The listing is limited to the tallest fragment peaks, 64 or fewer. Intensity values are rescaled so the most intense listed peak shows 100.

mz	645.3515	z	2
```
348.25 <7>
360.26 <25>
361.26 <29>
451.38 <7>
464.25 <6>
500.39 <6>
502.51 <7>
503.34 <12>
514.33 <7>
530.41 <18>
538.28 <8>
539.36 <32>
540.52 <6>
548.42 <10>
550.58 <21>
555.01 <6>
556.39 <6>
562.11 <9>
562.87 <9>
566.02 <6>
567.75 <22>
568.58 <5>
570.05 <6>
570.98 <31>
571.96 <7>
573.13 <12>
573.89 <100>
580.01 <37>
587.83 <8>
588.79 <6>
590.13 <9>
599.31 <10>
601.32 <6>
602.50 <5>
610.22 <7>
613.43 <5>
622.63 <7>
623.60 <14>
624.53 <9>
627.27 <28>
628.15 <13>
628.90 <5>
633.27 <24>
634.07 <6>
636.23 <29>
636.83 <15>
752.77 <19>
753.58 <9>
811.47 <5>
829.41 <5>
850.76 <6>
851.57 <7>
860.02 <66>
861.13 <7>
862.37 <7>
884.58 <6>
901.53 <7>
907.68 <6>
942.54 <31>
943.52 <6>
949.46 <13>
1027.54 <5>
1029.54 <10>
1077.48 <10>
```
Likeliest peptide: LVQSGKSEISEL
Confidence: 0.99
Calculated monoisotopic mass: 1288.6874 Da
Intensity explained: 24%
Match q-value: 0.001
Precursor neutral mass: 1288.688 Da
Peak assignments:
y3: 348.25
y10-H2O^2+: 530.41
y10^2+: 539.36
b11^2+ or y11-H2O^2+: 580.01
y5: 590.13
b6: 613.43
p-H2O^2+: 636.23
b8-H2O: 811.47
b8: 829.41
b9: 942.54
b9 iso1: 943.52
y9: 949.46
b10: 1029.54
y10: 1077.48

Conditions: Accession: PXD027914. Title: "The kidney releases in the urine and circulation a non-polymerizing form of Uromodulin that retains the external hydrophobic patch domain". The sample was sourced from Homo sapiens. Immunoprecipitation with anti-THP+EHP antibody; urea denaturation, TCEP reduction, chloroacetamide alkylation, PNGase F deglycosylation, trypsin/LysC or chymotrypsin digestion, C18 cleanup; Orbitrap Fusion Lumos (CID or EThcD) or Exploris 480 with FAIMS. Sample conditions: method: Orbitrap Fusion Lumos, chymotrypsin digest, CID. enzyme=chymotrypsin. Spectra were acquired by CID fragmentation. MS2 resolution: low (0.5 m/z tolerance).